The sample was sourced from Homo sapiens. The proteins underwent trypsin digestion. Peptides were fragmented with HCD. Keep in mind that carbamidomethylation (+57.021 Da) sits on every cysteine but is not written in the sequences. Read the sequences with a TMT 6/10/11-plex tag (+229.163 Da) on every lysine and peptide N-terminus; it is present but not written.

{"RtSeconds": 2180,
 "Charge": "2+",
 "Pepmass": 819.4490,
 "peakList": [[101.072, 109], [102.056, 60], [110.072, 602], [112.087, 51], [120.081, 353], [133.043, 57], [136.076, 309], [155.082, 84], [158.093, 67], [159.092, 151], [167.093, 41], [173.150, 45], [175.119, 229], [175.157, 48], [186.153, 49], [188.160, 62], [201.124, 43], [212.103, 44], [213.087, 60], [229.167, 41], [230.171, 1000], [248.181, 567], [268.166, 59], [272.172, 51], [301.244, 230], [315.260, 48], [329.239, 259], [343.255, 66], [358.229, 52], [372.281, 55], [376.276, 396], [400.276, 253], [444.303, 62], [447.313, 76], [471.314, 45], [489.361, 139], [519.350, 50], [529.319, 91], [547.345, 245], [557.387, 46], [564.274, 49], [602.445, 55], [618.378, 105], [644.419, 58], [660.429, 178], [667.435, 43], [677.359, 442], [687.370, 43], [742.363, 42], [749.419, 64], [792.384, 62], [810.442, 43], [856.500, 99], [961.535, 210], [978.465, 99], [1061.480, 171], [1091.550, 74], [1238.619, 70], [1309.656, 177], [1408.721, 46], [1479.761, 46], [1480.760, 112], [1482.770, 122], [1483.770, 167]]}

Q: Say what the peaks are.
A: 175.12: y1 +R | 564.27: y6 | 677.36: y7 +L | 792.38: y8 +D | 978.47: y9 +W | 1091.55: y10 +L | 1238.62: y11 +F | 1309.66: y12 +A | 329.24: b1 +V | 400.28: b2 +A | 547.35: b3 +F | 660.43: b4 +L | 961.54: b6 +WD | 158.09: y1-NH3 | 301.24: a1 | 372.28: a2 | 519.35: a3 | 810.44: parent-H2O 2+ | 112.09: immonium R-NH3 | 120.08: immonium F | 159.09: immonium W | 230.17: whole tag

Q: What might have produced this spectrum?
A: VAFLWDLGSGSTR
Conf.: very high

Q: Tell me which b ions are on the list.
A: b1, b2, b3, b4 and b6.

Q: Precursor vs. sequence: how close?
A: Compared with the calculated m/z (819.4461), the error amounts to +3.6 ppm.

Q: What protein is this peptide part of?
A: Laminin subunit alpha-1 (LAMA1, P25391), residues 2176 to 2188.

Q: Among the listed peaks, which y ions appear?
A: y1, y6, y7, y8, y9, y10, y11 and y12.